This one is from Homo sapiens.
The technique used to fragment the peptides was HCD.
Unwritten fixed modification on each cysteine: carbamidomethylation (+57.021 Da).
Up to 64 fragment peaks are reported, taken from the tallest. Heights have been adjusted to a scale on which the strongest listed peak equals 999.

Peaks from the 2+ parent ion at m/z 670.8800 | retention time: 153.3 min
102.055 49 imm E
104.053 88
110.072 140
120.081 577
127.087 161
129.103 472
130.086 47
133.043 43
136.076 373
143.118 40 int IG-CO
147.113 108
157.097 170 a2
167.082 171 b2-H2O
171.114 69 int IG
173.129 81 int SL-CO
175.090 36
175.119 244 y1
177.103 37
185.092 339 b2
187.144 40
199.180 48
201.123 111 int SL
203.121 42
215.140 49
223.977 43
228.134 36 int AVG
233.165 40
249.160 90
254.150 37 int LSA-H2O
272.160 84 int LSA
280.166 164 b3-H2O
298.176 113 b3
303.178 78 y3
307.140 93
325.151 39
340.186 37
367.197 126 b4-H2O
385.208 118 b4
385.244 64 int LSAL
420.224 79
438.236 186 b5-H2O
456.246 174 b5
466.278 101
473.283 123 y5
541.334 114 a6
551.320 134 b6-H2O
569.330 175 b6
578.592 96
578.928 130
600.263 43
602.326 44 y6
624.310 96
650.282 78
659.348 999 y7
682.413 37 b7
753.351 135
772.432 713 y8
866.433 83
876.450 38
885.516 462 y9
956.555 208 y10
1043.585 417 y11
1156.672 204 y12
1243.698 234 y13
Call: PSLSALIGEAVGAR
ID confidence: very high
Other candidates: none in contention
Mods: none | Elemental formula: C58H101N17O19 | Calculated monoisotopic mass: 1339.7460 Da | Error: -0.4 ppm | Bond coverage: 11 of 13 | Taxon: Homo sapiens | Precursor neutral mass: 1339.745 Da